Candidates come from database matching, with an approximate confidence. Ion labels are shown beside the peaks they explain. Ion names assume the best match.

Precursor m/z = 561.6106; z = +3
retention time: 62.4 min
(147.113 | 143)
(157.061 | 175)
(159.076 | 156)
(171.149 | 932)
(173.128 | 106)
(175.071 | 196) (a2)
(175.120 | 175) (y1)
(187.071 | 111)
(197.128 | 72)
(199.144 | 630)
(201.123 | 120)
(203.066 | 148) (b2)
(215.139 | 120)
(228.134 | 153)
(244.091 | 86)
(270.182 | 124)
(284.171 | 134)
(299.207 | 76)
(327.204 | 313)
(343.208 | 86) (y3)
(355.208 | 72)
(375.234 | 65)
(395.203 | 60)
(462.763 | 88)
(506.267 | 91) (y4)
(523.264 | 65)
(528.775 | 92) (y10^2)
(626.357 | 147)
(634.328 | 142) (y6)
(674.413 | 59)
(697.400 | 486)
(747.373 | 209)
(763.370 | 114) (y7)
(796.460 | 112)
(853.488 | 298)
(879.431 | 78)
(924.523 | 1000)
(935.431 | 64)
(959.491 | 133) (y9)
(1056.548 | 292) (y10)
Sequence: SDISSHPPVEGAYAPR
Posterior probability: 0.99
Chemical formula: C73H111N21O25
Precursor mass error: +2.4 ppm
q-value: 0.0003
Protein: Staphylococcal nuclease domain-containing protein 1 (Snd1, Q66X93)
Location: 715-730
Precursor neutral mass: 1681.810 Da
Stretches of unproven order: S1-D2, I3-H6, P8-V9, G11-A12, A14-P15
Likely co-fragmented peptide: VVAGVASALAHK (2+), giving y1 147.11, b2 199.14, b3 270.18, y2 284.17, b4 327.20, y3 355.21, y6 626.36, y7 697.40, y8 796.46, y9 853.49, y10 924.52

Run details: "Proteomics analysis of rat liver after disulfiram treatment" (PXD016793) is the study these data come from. The origin of the sample is Rattus norvegicus. The proteins were cleaved with trypsin. Setup: Q Exactive, HCD.